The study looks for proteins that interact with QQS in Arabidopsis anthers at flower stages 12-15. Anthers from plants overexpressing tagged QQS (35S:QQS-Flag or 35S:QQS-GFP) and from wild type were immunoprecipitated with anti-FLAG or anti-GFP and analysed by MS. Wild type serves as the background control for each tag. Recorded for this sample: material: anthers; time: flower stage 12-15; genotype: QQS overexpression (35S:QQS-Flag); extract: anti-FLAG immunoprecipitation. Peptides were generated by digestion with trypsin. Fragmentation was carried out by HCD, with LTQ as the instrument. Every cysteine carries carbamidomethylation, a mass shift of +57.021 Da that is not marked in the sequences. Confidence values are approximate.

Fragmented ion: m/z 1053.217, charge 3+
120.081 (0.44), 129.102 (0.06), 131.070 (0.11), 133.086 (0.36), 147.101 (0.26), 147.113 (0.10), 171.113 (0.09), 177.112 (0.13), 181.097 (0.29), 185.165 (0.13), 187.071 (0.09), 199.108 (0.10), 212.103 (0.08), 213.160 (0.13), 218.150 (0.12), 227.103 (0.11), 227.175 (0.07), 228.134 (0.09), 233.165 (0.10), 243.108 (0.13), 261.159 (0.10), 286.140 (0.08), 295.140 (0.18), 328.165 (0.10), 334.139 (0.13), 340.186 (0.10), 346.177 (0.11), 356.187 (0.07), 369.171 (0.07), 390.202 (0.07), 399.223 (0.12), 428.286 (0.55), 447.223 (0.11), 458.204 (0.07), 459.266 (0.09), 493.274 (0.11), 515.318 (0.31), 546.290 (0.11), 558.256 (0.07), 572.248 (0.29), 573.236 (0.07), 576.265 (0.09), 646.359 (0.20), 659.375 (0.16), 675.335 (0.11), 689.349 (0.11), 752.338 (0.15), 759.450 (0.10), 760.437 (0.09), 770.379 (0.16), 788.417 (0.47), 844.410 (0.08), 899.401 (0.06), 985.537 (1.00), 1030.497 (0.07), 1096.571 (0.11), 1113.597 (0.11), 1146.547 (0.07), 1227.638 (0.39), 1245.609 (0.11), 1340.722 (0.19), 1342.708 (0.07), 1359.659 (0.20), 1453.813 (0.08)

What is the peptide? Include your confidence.
LVGEFLEPTCVNPTFIINQPEIMSPLAK
Chance of being right: 0.99

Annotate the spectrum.
120.081 is imm(F), 129.102 is y1-H2O+, 147.113 is y1+, 171.113 is int(PT-CO), 181.097 is int(PT-H2O), 185.165 is a2+, 187.071 is int(GE), 199.108 is int(PT), 212.103 is int(NP), 213.160 is b2+, 218.150 is y2+, 227.103 is int(EP), 227.175 is int(II), 228.134 is int(IN), 233.165 is int(FL-CO), 243.108 is int(NQ), 261.159 is int(FL), 286.140 is int(VGE), 328.165 is int(PTF-H2O), 334.139 is int(GEF), 340.186 is int(LEP), 346.177 is int(PTF), 390.202 is int(EFL), 399.223 is b4+, 428.286 is y4+, 447.223 is int(GEFL), 458.204 is int(PTCV), 493.274 is y9++, 515.318 is y5+, 546.290 is b5+, 558.256 is int(PEIMS), 572.248 is int(PTCVN), 646.359 is y6+, 659.375 is b6+, 788.417 is b7+, 985.537 is y9+, 1096.571 is y10-NH3+, 1113.597 is y10+, 1146.547 is b10+, 1227.638 is y11+, 1245.609 is b11+, 1340.722 is y12+, 1359.659 is b12+, 1453.813 is y13+

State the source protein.
Lysine--tRNA ligase, cytoplasmic (At3g11710, Q9ZPI1), residues 481 to 508 (shared; other genes: 1).

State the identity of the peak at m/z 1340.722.
Identity of m/z 1340.722: y12+ - the last 12 residues (INQPEIMSPLAK), charge 1+.